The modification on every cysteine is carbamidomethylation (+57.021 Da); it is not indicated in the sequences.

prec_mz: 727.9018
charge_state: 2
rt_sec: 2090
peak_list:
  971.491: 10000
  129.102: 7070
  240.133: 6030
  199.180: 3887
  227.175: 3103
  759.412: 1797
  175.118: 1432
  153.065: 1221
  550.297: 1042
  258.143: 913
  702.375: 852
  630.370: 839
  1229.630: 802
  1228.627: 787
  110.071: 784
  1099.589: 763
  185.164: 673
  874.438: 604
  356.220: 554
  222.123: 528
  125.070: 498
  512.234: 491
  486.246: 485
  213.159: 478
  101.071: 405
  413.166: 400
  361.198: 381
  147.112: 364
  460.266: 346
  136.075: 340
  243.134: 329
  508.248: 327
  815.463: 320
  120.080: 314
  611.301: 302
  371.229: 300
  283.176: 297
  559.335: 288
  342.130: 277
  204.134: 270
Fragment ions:
* 175.118 = y1+
* 199.180 = a2+
* 227.175 = b2+
* 240.133 = int(EK-H2O)
* 243.134 = int(LE)
* 258.143 = int(EK)
* 342.130 = int(PDE)
* 356.220 = b3+
* 361.198 = y2+
* 371.229 = int(LEK)
* 413.166 = int(PDEA)
* 460.266 = y3+
* 486.246 = y8++
* 512.234 = int(PDEAV)
* 550.297 = y9++
* 559.335 = y4+
* 611.301 = int(PDEAVV)
* 630.370 = y5+
* 759.412 = y6+
* 874.438 = y7+
* 971.491 = y8+
* 1099.589 = y9+
* 1228.627 = y10+
* 1229.630 = y10+ isotope
Match: LLEKPDEAVVWR [almost certain]
Modifications: none
Formula: C67H107N17O19
Share of listed intensity explained: 71%
Backbone bonds with an ion: 10 of 11
Organism: Homo sapiens
Observed mass: 1453.789 Da

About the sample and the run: Source species: Homo sapiens. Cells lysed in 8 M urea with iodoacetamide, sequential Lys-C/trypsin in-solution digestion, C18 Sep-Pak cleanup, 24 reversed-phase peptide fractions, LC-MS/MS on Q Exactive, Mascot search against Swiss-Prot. Recorded for this sample: run type: fraction series; strain: HCCLM3; material: cells; health: hepatocellular carcinoma; method: Q Exactive, data-dependent LC-MS/MS. Method used for fragmentation: HCD.